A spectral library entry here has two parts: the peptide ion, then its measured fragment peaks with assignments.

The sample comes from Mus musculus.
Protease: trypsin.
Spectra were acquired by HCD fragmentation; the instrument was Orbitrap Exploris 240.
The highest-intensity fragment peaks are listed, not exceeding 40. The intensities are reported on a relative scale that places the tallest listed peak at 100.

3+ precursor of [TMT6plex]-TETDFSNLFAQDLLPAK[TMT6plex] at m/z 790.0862
120.079; 25 = imm. F
153.897; 7
157.928; 8
186.614; 8
208.948; 7
228.103; 46
230.166; 42 = intact tag
244.089; 13 = int QD
270.523; 7
315.124; 8 = int AQD
317.832; 7
355.063; 8
376.270; 72 = y1+
398.203; 9
447.307; 14 = y2+
450.960; 8
491.294; 35
544.357; 100 = y3+
569.275; 20
623.570; 8
657.441; 17 = y4+
676.322; 31 = b4+
677.372; 18
709.803; 7
714.204; 8
823.388; 20 = b5+
893.419; 9
910.421; 14 = b6+
1024.467; 33 = b7+
1109.549; 10 = a8+
1137.547; 17 = b8+
1155.643; 9
1284.616; 11 = b9+
2404.321; 8
Confidence: 0.99

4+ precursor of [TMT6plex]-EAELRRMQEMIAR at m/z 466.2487
110.070; 67
112.085; 31 = imm. R-NH3
120.079; 30
136.074; 19
158.090; 24 = y1-NH3+
175.116; 98 = y1+
229.126; 16 = y2-NH3+
230.167; 71 = intact tag
246.153; 51 = y2+
248.177; 67
359.207; 34 = b1+
359.235; 69 = y3+
376.270; 19
402.250; 16 = a2+
407.715; 16
430.243; 47 = b2+
435.235; 100 = y10+++
448.907; 33
458.237; 27 = b9+++
471.774; 21
484.272; 30 = b6-NH3++
490.273; 64 = y4+
501.919; 23 = b10+++
529.774; 15
531.290; 27 = a3+
535.794; 24
549.791; 39 = b7-NH3++
558.304; 29 = b7++
559.283; 72 = b3+
568.617; 27
569.688; 26
599.822; 22
613.820; 38 = b8-NH3++
619.313; 24 = y5+
643.834; 25 = y10-NH3++
655.832; 15
664.342; 24
678.340; 28 = b9-NH3++
743.869; 28
747.367; 14 = y6+
Confidence: 0.99

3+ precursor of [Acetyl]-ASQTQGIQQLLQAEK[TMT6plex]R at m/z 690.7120
110.070; 46
114.053; 44 = b1+
175.116; 24 = y1+
183.074; 26 = b2-H2O+
200.100; 29 = int QA
201.084; 21 = b2+
212.100; 20 = int QT-H2O
216.094; 69 = int SQ
230.110; 23 = int QT
230.166; 32 = intact tag
287.130; 23 = int TQG
299.130; 22
299.167; 22 = int QGI
311.130; 29 = b3-H2O+
376.270; 35
476.556; 22
487.296; 23 = y6++
532.368; 29 = y2+
543.837; 23 = y7++
581.281; 29
603.393; 26
607.865; 33 = y8++
663.382; 33 = y9-NH3++
671.893; 75 = y9++
714.329; 29
714.830; 39
728.433; 21 = y10++
728.935; 24 = y10++ isotope
732.444; 21 = y4+
756.943; 100 = y11++
812.460; 34 = y12-NH3++
820.972; 28 = y12++
821.473; 32 = y12++ isotope
843.474; 21 = y5-NH3+
860.501; 27 = y5+
871.495; 30 = y13++
973.582; 44 = y6+
1086.664; 33 = y7+
1214.721; 22 = y8+
1355.757; 22
Confidence: 0.99

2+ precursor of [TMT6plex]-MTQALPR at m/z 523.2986
112.085; 9 = imm. R-NH3
115.085; 7
140.080; 10
158.090; 9 = y1-NH3+
175.116; 22 = y1+
188.157; 4
212.136; 7
230.110; 6 = int TQ
230.147; 4
230.166; 29 = intact tag
255.141; 45 = y2-NH3+
272.168; 22 = y2+
286.653; 6
301.146; 10 = int TQA
333.211; 9 = a1+
361.205; 14 = b1+
368.224; 5 = y3-NH3+
385.250; 4 = y3+
432.184; 4
456.286; 6 = y4+
462.251; 14 = b2+
479.278; 8
501.283; 4
546.283; 4
562.313; 8 = a3+
572.297; 4 = b3-H2O+
584.342; 7 = y5+
590.308; 63 = b3+
633.349; 20 = a4+
661.344; 100 = b4+
685.387; 24 = y6+
746.431; 11 = a5+
774.425; 29 = b5+
816.426; 17
870.437; 4
873.447; 4
887.461; 50
888.462; 59
890.471; 34
891.469; 42
Confidence: 0.99

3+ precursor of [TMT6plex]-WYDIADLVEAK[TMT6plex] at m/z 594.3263
113.643; 12
119.575; 15
120.079; 18
159.202; 13
164.341; 13
228.105; 51
230.166; 26 = intact tag
276.496; 12
332.136; 14
340.149; 13
356.714; 12
376.270; 49 = y1+
398.647; 12
408.702; 13
410.396; 15
447.305; 46 = y2+
476.658; 14
482.692; 12
558.334; 13 = y3-H2O+
576.346; 89 = y3+
662.363; 39
694.328; 100 = b3+
807.408; 42 = b4+
876.983; 16
918.450; 16
993.473; 93 = b6+
1102.376; 14
1174.841; 13
1403.146; 16
1801.519; 15
Confidence: 0.99